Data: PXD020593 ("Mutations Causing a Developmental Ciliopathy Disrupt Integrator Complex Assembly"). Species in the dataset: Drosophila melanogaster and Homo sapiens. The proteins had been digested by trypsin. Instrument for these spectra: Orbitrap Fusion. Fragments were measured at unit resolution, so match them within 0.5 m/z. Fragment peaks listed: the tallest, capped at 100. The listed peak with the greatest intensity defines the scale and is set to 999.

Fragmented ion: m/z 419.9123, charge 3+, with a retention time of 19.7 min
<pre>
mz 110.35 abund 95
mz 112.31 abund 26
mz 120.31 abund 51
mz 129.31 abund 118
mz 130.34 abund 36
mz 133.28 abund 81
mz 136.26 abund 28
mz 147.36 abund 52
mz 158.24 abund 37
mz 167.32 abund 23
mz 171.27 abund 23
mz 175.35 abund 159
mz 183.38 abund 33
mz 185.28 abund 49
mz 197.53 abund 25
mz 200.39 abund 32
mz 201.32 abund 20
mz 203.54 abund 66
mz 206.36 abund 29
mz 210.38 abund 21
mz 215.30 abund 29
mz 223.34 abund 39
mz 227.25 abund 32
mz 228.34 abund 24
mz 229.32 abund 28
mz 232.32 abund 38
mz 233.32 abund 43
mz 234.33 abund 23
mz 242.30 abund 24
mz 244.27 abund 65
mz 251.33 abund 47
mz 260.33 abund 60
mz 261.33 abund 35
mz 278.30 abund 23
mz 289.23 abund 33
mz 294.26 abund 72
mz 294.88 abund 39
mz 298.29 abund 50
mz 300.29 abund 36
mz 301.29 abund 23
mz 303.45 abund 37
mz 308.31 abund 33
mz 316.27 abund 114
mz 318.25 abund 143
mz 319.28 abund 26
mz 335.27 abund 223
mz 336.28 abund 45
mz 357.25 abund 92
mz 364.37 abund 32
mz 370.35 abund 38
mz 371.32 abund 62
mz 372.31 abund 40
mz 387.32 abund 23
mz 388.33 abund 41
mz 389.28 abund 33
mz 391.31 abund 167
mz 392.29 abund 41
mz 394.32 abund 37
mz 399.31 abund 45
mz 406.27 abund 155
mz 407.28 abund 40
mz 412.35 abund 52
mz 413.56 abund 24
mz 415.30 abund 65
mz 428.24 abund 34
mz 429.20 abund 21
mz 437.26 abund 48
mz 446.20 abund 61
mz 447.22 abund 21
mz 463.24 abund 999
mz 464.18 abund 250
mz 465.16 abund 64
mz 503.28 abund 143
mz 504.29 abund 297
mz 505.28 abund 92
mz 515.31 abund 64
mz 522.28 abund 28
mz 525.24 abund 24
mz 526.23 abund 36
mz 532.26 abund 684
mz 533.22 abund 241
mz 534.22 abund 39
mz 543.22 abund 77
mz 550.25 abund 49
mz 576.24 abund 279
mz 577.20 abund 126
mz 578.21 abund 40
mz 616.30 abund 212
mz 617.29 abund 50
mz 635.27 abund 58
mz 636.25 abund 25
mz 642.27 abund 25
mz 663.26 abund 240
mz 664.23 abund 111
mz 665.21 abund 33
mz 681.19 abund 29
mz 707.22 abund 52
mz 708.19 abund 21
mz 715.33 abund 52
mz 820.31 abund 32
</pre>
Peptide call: KVPSMVLDQLK (0.90)
PTMs: none
Error: -0.9 ppm
Cleavages seen: 3 of 10
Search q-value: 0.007
Organism: Drosophila melanogaster
Residues the ladder does not order: K1-M5, D8-K11
What each peak is:
616.30 y5
503.28 y4
543.22 b5
715.33 y6
617.29 y5 M+1
642.27 b6